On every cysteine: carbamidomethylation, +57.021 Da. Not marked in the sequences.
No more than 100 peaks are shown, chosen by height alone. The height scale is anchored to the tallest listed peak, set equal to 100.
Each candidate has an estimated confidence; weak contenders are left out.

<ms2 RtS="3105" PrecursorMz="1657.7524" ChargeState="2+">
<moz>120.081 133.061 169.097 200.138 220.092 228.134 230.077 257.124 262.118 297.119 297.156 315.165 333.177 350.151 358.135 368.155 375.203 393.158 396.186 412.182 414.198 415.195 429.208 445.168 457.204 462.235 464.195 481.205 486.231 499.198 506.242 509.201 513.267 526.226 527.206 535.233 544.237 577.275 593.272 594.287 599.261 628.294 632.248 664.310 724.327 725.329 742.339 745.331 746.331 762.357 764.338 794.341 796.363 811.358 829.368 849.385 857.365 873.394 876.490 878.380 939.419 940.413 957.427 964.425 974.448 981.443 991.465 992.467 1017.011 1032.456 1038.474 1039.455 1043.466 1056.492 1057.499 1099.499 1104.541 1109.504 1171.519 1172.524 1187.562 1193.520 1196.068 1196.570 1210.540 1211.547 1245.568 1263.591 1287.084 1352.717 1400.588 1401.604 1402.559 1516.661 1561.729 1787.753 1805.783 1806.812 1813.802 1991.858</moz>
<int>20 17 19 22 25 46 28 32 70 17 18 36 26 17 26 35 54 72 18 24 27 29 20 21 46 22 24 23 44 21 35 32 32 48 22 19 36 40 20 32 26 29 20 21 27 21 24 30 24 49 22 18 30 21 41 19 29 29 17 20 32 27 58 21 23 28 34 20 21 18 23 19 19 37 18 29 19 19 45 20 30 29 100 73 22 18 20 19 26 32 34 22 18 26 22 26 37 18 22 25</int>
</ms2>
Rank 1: VGANDSPTSQVDNDNKYWITQGQAMFNLSN
Est. probability: 99%
Modifications: none; Chemical formula: C141H212N40O51S; Calculated monoisotopic mass: 3313.4946 Da; Error: -1.3 ppm; Explained intensity: 55%; Backbone bonds with an ion: 19 of 29; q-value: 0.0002; From protein: Cell envelope biogenesis protein OmpA (CLI71_03595, A0A2A6EGI4); Protein's organism: Prevotella intermedia; Neutral mass: 3313.490 Da; Specificity: one end was not made by the enzyme; Order not shown by the fragments: V1-A3, N4-D5, P7-T8, N13-D14, N15-Y17, G22-Q23, A24-M25, F26-N27
Peak labels:
120.08 imm(F)
133.06 y1
200.14 a3
220.09 y2
228.13 b3
230.08 internal-ND
257.12 internal-GQA
262.12 internal-FN
315.17 y3-18
333.18 y3
350.15 internal-YW
358.14 internal-GAND
375.20 internal-FNL
393.16 internal-MFN
414.20 internal-PTSQ
415.20 internal-TQGQ
429.21 y4-18
457.20 b5
462.24 internal-FNLS
464.20 internal-AMFN
506.24 internal-MFNL
513.27 internal-PTSQV
526.23 b6-18
527.21 b6-17
544.24 b6
594.29 y5
628.29 internal-PTSQVD
724.33 b8-18
725.33 b8-18 iso1
742.34 b8
796.36 y7
811.36 b9-18
829.37 b9
939.42 b10-18
957.43 b10
964.43 y9-17
981.44 y9
1038.47 b11-18
1056.49 b11
1057.50 b11 iso1
1109.50 y10
1171.52 b12
1172.52 b12 iso1
1193.52 y11-17
1210.54 y11
1211.55 y11 iso1
1287.08 y22^2
1400.59 b14
1401.60 b14 iso1
1805.78 b17
1991.86 b18

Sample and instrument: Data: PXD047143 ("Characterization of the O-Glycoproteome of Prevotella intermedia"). Sample: Prevotella intermedia ATCC 25611 = DSM 20706. Sample details: strain: ATCC 25611. Enzymatic digestion was performed using trypsin. The data come from Orbitrap Fusion Lumos.